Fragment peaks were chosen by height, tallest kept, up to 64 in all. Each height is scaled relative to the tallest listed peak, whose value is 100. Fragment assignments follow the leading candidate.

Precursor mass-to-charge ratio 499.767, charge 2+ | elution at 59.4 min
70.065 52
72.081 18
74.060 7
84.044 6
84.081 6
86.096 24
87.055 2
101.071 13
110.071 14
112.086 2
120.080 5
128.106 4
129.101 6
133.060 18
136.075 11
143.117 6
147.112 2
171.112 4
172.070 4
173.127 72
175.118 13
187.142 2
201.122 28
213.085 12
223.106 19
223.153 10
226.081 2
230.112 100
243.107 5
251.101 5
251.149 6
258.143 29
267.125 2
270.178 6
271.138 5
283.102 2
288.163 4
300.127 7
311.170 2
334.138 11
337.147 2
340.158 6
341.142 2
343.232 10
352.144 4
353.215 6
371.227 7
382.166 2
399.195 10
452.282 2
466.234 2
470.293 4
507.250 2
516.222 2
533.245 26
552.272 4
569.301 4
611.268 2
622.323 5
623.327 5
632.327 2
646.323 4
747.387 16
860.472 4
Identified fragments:
70.065	Imm-P
72.081	Imm-V
74.060	a1
84.044	Imm-Q-17
86.096	Imm-L/I
87.055	Imm-N
101.071	Imm-Q
133.060	y1
143.117	internal-GI-28
171.112	internal-GI
172.070	internal-GN
173.127	a2
201.122	b2
213.085	y2-17
230.112	y2
243.107	internal-NQ
258.143	b3
270.178	internal-VGI
271.138	internal-VGN
300.127	internal-GNQ
340.158	y3-18
341.142	y3-17
343.232	a4
353.215	b4-18
371.227	b4
399.195	internal-VGNQ
452.282	b5-18
470.293	b5
611.268	y6-17
Peptide candidates:
1. TVGIVGNQPN [secure]
Chemical formula: C42H71N13O15; Calculated monoisotopic mass: 997.5193 Da; Explained intensity: 69%; Bonds covered: 6 of 9; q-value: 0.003

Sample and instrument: The analysed material came from Mus musculus. Cleavage enzyme: trypsin. The fragmentation method was HCD, and the measurements were made on Q Exactive.